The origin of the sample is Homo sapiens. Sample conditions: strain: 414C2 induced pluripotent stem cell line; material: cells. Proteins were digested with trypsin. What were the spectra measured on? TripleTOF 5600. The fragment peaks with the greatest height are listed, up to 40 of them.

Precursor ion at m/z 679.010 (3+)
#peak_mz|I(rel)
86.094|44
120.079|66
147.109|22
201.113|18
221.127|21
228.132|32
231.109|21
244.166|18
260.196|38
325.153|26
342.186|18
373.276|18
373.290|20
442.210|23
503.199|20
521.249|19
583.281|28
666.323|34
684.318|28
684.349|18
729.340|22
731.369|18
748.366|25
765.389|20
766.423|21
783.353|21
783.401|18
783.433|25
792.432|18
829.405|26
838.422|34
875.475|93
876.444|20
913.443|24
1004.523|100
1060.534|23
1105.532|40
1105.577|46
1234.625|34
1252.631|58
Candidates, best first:
1. LNNPGSTVFTEDC(+57.02)NILLK (99%)
Mods: carbamidomethylation on C13
Elemental formula: C88H143N23O30S
Bonds covered: 9 of 17
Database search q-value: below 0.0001
Source protein: DNA (cytosine-5)-methyltransferase 1 (DNMT1, P26358)
Position in protein: 1179-1196
Observed mass: 2034.008 Da
Stretches of unproven order: L1-N2, N3-S6, D12-I15, L17-K18
Fragment matches: y8 (1004.523) | y7 (875.475) | imm. F (120.079) | y10 (1252.631) | y9 (1105.577) | imm. L/I (86.094) | y2 (260.196) | b7-H2O (666.323) | y10-H2O (1234.625) | y15-H2O^2 (838.422) | b2 (228.132) | b7 (684.318) | b6 (583.281) | b3-NH3 (325.153) | b9-NH3 (913.443) | b8-H2O (765.389) | y3 (373.276) | b8 (783.401)